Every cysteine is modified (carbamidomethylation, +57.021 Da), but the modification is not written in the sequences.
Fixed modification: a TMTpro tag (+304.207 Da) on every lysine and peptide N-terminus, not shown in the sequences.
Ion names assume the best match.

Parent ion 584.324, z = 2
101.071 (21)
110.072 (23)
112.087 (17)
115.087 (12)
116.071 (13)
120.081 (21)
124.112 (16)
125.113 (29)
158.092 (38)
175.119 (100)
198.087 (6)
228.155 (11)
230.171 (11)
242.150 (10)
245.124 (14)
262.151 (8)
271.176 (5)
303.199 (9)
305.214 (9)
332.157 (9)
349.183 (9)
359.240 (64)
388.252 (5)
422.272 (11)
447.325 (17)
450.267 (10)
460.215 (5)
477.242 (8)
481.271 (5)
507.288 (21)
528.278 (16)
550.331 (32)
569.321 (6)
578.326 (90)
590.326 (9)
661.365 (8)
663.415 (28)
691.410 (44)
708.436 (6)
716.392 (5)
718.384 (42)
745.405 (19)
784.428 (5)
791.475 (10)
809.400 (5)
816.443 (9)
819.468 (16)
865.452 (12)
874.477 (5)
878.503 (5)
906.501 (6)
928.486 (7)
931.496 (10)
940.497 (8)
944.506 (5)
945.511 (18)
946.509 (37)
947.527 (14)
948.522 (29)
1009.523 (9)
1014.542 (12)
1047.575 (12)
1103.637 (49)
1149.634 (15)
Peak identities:
175.119,y1
359.240,y3
158.092,y1-NH3
745.405,b4-CH4SO
112.087,imm. R-NH3
816.443,b5-CH4SO
305.214,whole tag
271.176,y2-NH3
809.400,b4
716.392,y6
Putative peptide: M(+15.99)IEDAIR
ID confidence: 55%
Neutral mass: 1166.633 Da

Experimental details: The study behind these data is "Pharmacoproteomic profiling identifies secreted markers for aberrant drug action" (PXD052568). Species sampled: Homo sapiens. Conditions of this sample: strain: HepaRG. Digest: trypsin.